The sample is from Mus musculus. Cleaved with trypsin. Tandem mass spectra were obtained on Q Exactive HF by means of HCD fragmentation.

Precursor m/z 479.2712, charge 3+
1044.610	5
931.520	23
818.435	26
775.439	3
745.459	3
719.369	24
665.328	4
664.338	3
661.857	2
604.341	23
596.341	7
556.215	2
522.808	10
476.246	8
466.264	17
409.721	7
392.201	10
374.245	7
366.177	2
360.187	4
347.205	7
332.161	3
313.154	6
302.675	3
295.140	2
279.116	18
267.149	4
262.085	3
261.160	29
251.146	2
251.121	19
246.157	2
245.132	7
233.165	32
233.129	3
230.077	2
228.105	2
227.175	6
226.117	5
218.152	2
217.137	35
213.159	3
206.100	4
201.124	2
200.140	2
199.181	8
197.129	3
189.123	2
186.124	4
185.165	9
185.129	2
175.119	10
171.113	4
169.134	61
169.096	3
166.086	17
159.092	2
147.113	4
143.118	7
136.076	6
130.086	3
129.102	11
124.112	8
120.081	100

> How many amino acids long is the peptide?
12 residues long.

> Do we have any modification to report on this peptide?
No, none.

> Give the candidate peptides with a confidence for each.
- IMFLLVDKETAR (0.99)

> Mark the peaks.
imm. F = 120.081 | y1 = 175.119 | int(LV-CO) = 185.165 | int(LL-CO) = 199.181 | int(LV) = 213.159 | a2 = 217.137 | int(LL) = 227.175 | int(FL-CO) = 233.165 | b2 = 245.132 | y2 = 246.157 | int(MF-CO) = 251.121 | int(FL) = 261.160 | int(MF) = 279.116 | y5^2 = 302.675 | y3 = 347.205 | y6^2 = 360.187 | int(FLL) = 374.245 | b3 = 392.201 | y7^2 = 409.721 | y8^2 = 466.264 | y4 = 476.246 | y9^2 = 522.808 | y10^2 = 596.341 | y5 = 604.341 | y11^2 = 661.857 | y6 = 719.369 | y7 = 818.435 | y8 = 931.520 | y9 = 1044.610

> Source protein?
Na(+)/H(+) exchange regulatory cofactor NHE-RF3 (Pdzk1, Q9JIL4), residues 207 to 218.

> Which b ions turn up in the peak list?
b2 and b3.

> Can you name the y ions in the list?
y1, y2, y3, y4, y5, y6, y7, y8, y9, y10 and y11.